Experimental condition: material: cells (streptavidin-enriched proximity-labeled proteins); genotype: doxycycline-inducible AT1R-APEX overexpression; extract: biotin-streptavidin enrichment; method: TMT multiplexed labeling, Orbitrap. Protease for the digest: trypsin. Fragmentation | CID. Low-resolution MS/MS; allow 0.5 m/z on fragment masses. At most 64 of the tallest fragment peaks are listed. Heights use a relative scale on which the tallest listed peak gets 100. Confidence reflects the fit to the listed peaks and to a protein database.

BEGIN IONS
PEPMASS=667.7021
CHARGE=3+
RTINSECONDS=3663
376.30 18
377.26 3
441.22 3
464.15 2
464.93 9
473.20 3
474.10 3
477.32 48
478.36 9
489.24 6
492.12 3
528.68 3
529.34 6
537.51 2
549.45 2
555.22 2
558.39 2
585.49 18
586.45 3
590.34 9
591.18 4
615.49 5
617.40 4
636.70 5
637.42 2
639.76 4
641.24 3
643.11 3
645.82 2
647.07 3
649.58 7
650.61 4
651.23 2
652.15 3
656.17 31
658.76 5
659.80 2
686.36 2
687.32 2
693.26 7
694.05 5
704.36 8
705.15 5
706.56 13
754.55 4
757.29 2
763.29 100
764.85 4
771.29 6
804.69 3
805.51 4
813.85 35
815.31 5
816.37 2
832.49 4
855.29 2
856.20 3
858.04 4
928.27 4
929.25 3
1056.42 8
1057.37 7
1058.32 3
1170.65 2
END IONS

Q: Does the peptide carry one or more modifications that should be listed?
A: Yes, the peptide carries a TMT 6/10/11-plex tag on the N-terminus and a TMT 6/10/11-plex tag on K12.

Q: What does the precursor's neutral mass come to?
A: Multiplying (m/z − 1.00728) by 3 gives a neutral mass of 2000.084 Da.

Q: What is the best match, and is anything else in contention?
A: [TMT6plex]-DWYYAQLQNLTK[TMT6plex]
Reliability: very strong, 99%

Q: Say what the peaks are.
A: 376.30 (y1 +K[TMT6plex]), 477.32 (y2 +T), 590.34 (y3 +L), 704.36 (y4 +N), 832.49 (y5 +Q), 473.20 (y6^2 +L), 1056.42 (b6), 585.49 (b7^2 +L), 706.56 (b9^2 +QN), 763.29 (b10^2 +L), 813.85 (b11^2 +T), 686.36 (y4-H2O), 464.93 (y6-NH3^2 or b5^2), 377.26 (y1 M+1), 478.36 (y2 M+1), 591.18 (y3 M+1)

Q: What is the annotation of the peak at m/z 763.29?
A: Ion b10^2 is the peak at m/z 763.29: the first 10 residues (DWYYAQLQNL), charge 2+.

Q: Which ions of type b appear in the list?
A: b6, b7, b9, b10 and b11.

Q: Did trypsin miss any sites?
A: No, none.

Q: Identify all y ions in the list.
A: y1, y2, y3, y4, y5 and y6.